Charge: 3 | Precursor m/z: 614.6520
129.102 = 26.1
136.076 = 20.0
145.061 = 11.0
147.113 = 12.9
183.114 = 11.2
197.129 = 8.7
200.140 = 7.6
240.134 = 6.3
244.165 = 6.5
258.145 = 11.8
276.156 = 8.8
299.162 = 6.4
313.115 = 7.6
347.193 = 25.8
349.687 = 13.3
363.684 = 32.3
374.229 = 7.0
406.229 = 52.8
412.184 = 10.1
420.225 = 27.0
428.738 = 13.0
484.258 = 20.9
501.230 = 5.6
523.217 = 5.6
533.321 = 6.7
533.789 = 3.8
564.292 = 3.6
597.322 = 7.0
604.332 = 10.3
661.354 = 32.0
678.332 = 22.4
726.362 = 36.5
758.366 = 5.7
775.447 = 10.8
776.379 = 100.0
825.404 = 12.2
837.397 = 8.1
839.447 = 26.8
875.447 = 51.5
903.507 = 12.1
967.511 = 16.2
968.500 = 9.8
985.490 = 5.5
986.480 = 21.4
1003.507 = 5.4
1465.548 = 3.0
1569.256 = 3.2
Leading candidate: KAHLM[Oxidation]EIQVN[Deamidated]GGTVAEK
P(correct): 0.98
Mods: oxidation on M5 and deamidation on N10 | Elemental formula: C78H132N22O27S | Monoisotopic mass: 1840.9353 Da | Intensity explained: 70% | Taxon: Homo sapiens
Matched peaks:
y1-H2O	129.102
y1	147.113
b2-NH3	183.114
b2	200.140
y2-H2O	258.145
y2	276.156
b5++	299.162
y3	347.193
b6++	363.684
b7++	420.225
b8++	484.258
b5-CH4SO	533.321
b9++	533.789
b5	597.322
y6	604.332
y7	661.354
b6	726.362
y8-H2O	758.366
b7-CH4SO	775.447
y8	776.379
b7	839.447
y9	875.447
b8-CH4SO	903.507
b8	967.511
y10-H2O	985.490
y10-NH3	986.480
y10	1003.507

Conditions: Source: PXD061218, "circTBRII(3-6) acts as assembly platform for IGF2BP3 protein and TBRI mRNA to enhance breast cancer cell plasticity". Sample from Homo sapiens. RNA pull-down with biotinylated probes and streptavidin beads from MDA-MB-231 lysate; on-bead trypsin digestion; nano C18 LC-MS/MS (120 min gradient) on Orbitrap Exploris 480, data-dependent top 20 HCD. Sample conditions: strain: MDA-MB-231; material: cell lysate; extract: RNA pull-down with biotinylated antisense probe, on-bead tryptic digest. Protease used: trypsin. MS instrument: Orbitrap Exploris 480 | fragmentation: HCD.